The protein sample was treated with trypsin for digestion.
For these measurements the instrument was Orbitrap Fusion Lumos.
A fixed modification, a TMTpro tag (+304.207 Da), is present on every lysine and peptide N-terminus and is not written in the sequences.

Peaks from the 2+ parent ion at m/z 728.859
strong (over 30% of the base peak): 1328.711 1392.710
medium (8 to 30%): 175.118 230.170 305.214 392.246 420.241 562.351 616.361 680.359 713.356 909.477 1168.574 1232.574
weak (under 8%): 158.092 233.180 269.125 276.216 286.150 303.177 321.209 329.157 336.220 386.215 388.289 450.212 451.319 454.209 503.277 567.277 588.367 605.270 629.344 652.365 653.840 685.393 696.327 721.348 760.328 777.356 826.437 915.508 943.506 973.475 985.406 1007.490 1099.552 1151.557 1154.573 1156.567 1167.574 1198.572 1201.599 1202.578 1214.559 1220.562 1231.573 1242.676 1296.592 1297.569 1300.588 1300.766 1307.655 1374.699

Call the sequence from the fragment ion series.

Given a precursor m/z of 728.859 and a charge of 2+, the neutral mass equals 1455.703 Da.

Start at 19.018 (water plus a proton) and follow the y series from the C-terminus:
y1 175.118: +156.100 = R
y2 303.177: +128.059 = Q
y3 450.212: +147.035 = M(+15.99)
y 777.356: +327.144 = a gap, left open
From the last y ion to the whole peptide (MH+): 679.35 = a gap, left open

The b-ion series, read from the N-terminus, with a start of 1.007 (one proton):
b1 420.241: +419.234 = D with the terminal +304.21
b2 567.277: +147.036 = M(+15.99)
b3 680.359: +113.082 = L/I

Result: DM(ox)L<327.144>M(ox)QR, incomplete where a mass is shown. Leu and Ile weigh the same, so both are written L.

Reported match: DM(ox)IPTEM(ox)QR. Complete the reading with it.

327.144 Da is PTE, whose residues add up to 327.143.
Calculated mass 1455.702 Da; observed 1455.703 Da.

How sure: firm
Annotation:
175.118  y1
303.177  y2
450.212  y3
777.356  y6
420.241  b1
567.277  b2
680.359  b3
158.092  y1-17
286.150  y2-17
386.215  y3-64
713.356  y6-64
760.328  y6-17
826.437  y7-64
973.475  y8-64
503.277  b2-64
616.361  b3-64
943.506  b6-64
392.246  a1
652.365  a3
305.214  intact tag